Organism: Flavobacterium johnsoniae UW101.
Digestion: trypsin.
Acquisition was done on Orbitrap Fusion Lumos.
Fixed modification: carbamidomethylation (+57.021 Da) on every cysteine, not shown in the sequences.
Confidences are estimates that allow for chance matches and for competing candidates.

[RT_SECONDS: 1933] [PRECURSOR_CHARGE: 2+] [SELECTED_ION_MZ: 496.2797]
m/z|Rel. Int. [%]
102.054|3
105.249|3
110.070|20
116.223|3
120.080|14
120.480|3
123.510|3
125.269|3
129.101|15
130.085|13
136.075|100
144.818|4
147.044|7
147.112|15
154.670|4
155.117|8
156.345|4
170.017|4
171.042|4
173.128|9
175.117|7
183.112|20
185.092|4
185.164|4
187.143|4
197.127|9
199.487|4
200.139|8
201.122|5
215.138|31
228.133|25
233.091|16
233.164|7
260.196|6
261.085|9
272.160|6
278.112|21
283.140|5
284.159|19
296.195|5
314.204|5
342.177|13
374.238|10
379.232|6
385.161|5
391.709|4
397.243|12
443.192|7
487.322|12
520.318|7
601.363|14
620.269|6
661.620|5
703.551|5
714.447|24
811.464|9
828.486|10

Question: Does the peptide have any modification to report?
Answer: No, none to report.

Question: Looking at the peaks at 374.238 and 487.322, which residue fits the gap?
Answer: Gap 113.084: leucine or isoleucine (L/I), residue mass 113.084.

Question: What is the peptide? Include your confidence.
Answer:
  YNLNLNLK - 0.99

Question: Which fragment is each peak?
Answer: 136.075 is immonium Y, 714.447 is y6, 278.112 is b2, 129.101 is y1-H2O, 147.112 is y1, 601.363 is y5, 342.177 is int. NLN, 130.085 is y1-NH3, 487.322 is y4, 374.238 is y3, 828.486 is y7, 261.085 is b2-NH3, 811.464 is y7-NH3, 260.196 is y2

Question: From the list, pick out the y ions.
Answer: y1, y2, y3, y4, y5, y6 and y7.

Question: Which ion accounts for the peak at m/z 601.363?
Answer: The ion y5 accounts for m/z 601.363: the last 5 residues (NLNLK), charge 1+.

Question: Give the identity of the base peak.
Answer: mz=136.075; ion=immonium Y; description=the immonium ion of tyrosine

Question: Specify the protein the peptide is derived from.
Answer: WavE lipopolysaccharide synthesis (Fjoh_0346, A5FN41), residues 222 to 229.